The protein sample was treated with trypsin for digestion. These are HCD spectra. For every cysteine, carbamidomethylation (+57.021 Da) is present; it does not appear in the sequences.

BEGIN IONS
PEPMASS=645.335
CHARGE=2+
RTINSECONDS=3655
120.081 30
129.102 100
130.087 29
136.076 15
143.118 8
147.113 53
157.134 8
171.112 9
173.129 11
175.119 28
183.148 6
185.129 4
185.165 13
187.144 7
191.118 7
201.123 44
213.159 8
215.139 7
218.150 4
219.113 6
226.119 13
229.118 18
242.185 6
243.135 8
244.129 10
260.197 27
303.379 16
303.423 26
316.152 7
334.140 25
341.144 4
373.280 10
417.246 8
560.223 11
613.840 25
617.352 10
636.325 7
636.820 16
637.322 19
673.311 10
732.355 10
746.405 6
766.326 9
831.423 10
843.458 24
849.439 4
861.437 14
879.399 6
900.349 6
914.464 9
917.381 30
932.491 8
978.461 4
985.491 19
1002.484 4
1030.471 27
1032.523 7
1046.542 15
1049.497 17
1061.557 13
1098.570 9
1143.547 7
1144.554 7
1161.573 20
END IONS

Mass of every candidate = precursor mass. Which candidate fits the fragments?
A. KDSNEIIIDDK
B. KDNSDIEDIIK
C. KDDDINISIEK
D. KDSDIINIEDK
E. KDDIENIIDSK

B

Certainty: near certain
Explained peaks: 147.113 -> y1, 260.197 -> y2, 373.280 -> y3, 617.352 -> y5, 932.491 -> y8, 1046.542 -> y9, 1161.573 -> y10, 244.129 -> b2, 560.223 -> b5, 673.311 -> b6, 917.381 -> b8, 1030.471 -> b9, 1143.547 -> b10, 129.102 -> y1-H2O, 130.087 -> y1-NH3, 242.185 -> y2-H2O, 1144.554 -> y10-NH3, 226.119 -> b2-H2O, 341.144 -> b3-NH3, 900.349 -> b8-NH3, 636.325 -> parent-H2O^2+, 636.820 -> parent-NH3^2+, 316.152 -> SDI internal, 637.322 -> parent-NH3^2+ M+1